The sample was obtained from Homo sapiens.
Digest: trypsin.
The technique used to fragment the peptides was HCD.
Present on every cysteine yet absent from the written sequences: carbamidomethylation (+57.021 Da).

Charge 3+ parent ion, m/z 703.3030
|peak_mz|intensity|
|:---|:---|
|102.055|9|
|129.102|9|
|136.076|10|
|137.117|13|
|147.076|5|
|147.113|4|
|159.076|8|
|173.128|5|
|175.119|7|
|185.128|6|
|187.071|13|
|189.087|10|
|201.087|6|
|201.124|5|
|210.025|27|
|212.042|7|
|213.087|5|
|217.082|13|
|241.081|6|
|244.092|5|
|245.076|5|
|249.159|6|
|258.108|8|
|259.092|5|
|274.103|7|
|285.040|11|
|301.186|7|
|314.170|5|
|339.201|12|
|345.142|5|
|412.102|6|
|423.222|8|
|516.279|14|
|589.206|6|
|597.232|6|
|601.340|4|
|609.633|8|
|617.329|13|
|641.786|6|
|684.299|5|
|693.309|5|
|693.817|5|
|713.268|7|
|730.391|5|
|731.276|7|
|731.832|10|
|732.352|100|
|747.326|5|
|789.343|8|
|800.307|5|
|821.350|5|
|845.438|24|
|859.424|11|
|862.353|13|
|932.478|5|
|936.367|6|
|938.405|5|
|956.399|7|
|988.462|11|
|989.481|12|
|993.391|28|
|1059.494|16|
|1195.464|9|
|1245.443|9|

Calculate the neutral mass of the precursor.
2106.887 Da, calculated as (m/z − 1.00728) × 3.

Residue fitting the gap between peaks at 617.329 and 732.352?
With a residue mass of 115.027, asparagine (N) with deamidation matches the gap of 115.023.

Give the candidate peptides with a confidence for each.
#1 SEGEGEAASADDGSLN[Deamidated]TSGAGPK (confident)

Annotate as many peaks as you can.
- imm. E, 102.055
- y1-H2O, 129.102
- y1, 147.113
- a2, 189.087
- b2, 217.082
- internal GEG, 244.092
- internal GEA, 258.108
- b3, 274.103
- y3, 301.186
- internal ASAD, 345.142
- y9^2+, 423.222
- y6, 516.279
- b6, 589.206
- y7, 617.329
- b8-H2O, 713.268
- b8, 731.276
- y8, 732.352
- b9-H2O, 800.307
- y9, 845.438
- y10, 932.478
- y11, 989.481
- b14-H2O, 1245.443

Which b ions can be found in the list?
b2, b3, b6 and b8.